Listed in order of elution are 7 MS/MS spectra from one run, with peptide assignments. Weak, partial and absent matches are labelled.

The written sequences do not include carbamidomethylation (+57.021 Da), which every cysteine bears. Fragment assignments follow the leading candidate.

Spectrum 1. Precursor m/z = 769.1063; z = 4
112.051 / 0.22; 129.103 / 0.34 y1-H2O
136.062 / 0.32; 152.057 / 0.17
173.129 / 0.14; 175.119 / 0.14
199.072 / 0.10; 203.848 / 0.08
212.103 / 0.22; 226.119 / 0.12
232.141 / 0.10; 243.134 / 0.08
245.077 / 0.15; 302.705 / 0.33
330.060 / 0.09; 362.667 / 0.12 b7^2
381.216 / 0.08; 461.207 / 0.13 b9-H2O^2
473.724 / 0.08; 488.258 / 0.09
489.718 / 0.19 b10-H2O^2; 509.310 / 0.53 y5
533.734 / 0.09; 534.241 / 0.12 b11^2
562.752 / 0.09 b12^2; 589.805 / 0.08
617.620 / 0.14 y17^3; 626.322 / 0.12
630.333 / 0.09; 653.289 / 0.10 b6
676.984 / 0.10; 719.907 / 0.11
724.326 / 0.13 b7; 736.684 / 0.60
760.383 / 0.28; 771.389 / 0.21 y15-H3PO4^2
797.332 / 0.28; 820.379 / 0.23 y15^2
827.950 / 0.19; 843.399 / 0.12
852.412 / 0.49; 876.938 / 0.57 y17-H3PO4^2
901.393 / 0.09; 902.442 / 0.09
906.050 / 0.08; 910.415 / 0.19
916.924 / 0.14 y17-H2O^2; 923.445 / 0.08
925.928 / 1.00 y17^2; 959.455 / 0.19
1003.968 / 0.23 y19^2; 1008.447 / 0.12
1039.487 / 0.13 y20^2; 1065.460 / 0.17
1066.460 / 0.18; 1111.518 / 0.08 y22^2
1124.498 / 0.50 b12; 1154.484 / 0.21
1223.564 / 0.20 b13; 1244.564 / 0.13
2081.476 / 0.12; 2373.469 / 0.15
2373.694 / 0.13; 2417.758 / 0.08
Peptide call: EHASIDAQSGAGVPNPSTSAS(ph)PKKS(ph)PPPAK - 40% / EHASIDAQSGAGVPNPSTS(ph)AS(ph)PKKSPPPAK - 10% / EHASIDAQSGAGVPNPS(ph)TSAS(ph)PKKSPPPAK - 10% / EHASIDAQSGAGVPNPSTS(ph)ASPKKS(ph)PPPAK - 5% / other - 35%

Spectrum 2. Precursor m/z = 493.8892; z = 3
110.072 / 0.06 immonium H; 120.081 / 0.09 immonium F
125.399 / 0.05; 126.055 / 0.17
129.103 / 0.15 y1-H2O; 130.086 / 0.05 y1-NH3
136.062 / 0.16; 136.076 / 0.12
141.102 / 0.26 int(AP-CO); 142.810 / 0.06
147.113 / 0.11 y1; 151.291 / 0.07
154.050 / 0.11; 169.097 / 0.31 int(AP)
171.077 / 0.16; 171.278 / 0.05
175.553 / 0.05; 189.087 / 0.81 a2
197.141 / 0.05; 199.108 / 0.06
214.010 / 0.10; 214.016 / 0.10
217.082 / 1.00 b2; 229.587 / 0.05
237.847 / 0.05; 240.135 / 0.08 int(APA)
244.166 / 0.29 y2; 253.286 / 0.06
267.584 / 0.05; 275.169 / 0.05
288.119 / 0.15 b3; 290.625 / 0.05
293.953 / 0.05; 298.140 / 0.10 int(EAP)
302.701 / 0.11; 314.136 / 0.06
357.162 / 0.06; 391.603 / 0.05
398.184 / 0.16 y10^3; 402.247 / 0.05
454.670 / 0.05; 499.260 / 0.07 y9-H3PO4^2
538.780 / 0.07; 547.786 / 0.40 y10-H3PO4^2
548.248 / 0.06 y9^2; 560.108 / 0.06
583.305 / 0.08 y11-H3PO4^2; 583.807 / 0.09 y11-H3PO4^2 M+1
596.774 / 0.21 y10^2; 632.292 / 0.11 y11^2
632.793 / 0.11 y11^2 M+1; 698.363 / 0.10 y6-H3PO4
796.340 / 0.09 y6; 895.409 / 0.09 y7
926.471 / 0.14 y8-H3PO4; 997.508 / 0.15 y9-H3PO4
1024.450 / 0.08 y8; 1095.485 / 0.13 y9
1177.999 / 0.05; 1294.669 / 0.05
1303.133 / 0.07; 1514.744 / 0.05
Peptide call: SEAPAEVTHFS(ph)PK - 85% / SEAPAEVT(ph)HFSPK - 10%
Mods: phosphorylation on S11
Elemental formula: C62H95N16O24P
Cleavages seen: 8 of 12
From protein: Tetratricopeptide repeat protein 33 (TTC33, Q6PID6)
Residues whose order the peaks leave open: S1-E2, T8-S11

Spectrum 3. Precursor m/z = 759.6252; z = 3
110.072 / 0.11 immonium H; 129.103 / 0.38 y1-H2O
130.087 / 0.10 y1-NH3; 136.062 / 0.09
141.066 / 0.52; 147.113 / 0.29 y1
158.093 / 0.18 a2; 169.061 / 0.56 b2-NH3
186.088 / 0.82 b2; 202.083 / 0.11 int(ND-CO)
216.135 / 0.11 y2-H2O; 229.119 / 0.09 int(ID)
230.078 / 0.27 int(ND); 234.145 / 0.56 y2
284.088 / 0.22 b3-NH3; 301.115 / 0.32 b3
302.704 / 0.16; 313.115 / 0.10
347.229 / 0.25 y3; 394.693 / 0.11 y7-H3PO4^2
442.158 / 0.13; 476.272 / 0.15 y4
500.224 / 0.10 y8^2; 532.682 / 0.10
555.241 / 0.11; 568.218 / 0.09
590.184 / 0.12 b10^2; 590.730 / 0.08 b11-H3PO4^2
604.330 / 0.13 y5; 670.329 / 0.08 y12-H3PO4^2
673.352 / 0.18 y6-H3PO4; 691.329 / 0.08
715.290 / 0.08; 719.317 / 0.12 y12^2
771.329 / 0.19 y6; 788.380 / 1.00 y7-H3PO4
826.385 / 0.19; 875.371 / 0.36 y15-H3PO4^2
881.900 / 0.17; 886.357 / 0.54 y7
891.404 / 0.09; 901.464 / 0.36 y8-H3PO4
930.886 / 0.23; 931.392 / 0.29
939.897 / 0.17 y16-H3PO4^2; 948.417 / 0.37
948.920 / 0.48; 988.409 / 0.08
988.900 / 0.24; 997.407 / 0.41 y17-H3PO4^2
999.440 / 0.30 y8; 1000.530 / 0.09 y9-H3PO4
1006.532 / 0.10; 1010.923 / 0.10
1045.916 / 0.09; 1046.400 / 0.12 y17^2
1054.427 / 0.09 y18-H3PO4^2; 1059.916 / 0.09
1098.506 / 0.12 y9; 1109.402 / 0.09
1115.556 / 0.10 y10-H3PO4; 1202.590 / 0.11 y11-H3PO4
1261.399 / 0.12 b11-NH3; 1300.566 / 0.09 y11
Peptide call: ANDES(ph)NEHSDVIDS(ph)QELSK - 99%
Mods: phosphorylation on S5 and phosphorylation on S14
Elemental formula: C84H135N25O45P2
Cleavages seen: 13 of 18
From protein: Osteopontin (SPP1, P10451)
Residues whose order the peaks leave open: A1-N2, E4-E7, S9-D10

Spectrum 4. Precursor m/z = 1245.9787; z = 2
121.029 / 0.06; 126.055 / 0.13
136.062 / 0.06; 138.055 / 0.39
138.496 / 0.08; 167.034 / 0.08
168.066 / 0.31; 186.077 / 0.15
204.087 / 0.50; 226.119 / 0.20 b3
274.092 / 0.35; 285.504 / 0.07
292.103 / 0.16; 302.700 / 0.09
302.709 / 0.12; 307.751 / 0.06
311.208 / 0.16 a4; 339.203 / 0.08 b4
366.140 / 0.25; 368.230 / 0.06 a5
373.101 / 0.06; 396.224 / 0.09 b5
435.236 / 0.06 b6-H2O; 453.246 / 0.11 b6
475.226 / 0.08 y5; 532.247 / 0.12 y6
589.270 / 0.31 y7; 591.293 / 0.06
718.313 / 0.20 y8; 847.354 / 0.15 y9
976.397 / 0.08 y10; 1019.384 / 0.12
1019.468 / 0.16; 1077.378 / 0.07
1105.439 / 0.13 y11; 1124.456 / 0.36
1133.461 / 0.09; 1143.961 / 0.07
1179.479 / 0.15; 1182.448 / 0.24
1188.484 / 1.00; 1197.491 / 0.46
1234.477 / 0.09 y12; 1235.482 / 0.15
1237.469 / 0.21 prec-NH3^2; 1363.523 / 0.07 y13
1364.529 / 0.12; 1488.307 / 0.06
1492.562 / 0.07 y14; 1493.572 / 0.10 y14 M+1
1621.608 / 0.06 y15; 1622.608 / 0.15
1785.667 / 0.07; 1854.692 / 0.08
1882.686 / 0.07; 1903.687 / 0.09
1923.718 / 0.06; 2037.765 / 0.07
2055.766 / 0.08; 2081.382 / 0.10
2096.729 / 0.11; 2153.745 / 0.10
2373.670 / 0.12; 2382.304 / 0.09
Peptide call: AGPLGGSS(ph)YEEEEEEEEGGGGGER - 40% / AGPLGGS(ph)SYEEEEEEEEGGGGGER - 30% / AGPLGGSSY(ph)EEEEEEEEGGGGGER - 25%
From protein: Nectin-1 (NECTIN1, Q15223)

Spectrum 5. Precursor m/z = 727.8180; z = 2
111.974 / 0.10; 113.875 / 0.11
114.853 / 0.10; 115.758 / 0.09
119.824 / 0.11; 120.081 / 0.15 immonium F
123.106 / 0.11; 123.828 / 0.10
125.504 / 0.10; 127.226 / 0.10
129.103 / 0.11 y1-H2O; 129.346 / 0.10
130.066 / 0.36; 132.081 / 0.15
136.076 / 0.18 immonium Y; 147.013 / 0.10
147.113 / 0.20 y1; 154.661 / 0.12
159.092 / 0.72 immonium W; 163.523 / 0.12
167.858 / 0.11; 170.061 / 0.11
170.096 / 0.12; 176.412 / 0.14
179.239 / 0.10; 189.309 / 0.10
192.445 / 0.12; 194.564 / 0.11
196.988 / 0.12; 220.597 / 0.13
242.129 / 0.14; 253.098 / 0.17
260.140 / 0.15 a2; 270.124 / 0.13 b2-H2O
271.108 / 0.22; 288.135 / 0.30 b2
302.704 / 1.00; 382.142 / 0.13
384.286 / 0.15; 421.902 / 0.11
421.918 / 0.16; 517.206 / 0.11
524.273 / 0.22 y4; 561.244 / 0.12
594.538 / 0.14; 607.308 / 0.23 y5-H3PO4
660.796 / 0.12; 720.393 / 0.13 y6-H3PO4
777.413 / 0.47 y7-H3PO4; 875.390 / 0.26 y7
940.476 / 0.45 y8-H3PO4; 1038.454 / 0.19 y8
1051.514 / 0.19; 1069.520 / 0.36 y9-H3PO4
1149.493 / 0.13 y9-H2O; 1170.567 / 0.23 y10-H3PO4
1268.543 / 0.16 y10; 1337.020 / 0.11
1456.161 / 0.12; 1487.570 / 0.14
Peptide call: WTEYGLT(ph)FTEK - 95%
Mods: phosphorylation on T7
Elemental formula: C65H92N13O23P
Cleavages seen: 6 of 10
From protein: Non-selective voltage-gated ion channel VDAC1 (VDAC1, P21796)
Residues whose order the peaks leave open: G5-T7, F8-E10

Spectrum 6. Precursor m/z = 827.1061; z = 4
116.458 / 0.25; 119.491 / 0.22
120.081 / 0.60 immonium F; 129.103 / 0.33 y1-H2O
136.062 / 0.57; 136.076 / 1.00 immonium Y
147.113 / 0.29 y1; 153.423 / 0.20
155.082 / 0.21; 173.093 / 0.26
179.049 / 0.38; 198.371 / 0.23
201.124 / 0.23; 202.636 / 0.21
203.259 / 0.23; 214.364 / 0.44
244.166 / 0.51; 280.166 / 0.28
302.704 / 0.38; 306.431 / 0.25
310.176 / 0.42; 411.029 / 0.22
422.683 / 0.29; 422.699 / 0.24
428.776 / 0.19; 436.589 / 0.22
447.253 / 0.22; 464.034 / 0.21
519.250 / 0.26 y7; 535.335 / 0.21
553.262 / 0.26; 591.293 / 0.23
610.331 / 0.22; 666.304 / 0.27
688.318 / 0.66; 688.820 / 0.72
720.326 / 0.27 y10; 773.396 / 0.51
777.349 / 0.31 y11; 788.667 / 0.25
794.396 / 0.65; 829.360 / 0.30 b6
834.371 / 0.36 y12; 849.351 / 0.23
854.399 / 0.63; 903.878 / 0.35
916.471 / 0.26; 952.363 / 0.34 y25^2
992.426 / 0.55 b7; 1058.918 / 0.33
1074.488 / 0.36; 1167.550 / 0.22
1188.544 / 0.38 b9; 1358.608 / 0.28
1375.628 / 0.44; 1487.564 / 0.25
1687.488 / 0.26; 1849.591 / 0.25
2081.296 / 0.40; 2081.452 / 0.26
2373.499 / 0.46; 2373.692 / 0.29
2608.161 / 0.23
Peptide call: HFTEQWYPVTLPTGS(ph)GGSGGMGSGGGGGSGGGSGGK - 25% / HFTEQWYPVTLPTGSGGS(ph)GGMGSGGGGGSGGGSGGK - 20% / HFTEQWYPVTLPTGSGGSGGMGS(ph)GGGGGSGGGSGGK - 15% / HFTEQWYPVT(ph)LPTGSGGSGGMGSGGGGGSGGGSGGK - 15% / other - 25%

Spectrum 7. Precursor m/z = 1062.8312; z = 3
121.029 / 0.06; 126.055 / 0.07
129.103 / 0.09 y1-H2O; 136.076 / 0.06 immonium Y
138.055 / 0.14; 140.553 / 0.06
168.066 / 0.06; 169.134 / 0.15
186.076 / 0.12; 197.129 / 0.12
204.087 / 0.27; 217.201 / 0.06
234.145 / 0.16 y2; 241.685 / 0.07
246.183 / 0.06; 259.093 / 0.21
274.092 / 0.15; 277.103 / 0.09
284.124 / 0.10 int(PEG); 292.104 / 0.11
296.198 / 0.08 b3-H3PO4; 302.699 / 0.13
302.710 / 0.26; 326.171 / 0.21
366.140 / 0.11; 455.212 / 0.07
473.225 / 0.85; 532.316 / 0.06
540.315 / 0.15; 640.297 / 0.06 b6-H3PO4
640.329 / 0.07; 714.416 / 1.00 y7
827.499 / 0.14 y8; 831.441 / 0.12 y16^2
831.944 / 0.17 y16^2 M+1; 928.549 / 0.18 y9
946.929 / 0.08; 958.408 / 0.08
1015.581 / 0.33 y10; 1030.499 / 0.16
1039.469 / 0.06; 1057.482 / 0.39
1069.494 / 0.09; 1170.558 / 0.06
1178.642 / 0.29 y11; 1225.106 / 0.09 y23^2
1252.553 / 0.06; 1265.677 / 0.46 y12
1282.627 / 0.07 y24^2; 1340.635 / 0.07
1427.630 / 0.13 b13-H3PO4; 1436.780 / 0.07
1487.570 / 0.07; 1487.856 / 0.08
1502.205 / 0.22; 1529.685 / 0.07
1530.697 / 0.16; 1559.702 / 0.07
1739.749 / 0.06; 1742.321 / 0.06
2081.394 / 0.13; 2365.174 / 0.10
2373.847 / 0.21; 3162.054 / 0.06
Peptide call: IS(ph)LNDDEEEKGTNPEGLSYSTLPGNVISK - 90%
Mods: phosphorylation on S2
Elemental formula: C132H213N34O55P
Cleavages seen: 10 of 28
From protein: Adhesion G protein-coupled receptor B3 (ADGRB3, O60242)
Residues whose order the peaks leave open: I1-D5, E7-N13, P14-L17, P23-I27, S28-K29

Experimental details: The sample material stems from Homo sapiens. The sample: material: brain tissue, hippocampal formation; clinical group: Alzheimer's disease (Braak stage III-IV); extract: Fe(III)-IMAC phosphopeptide enrichment. Digestion of the proteins employed trypsin. Which instrument and fragmentation? Q Exactive HF and HCD.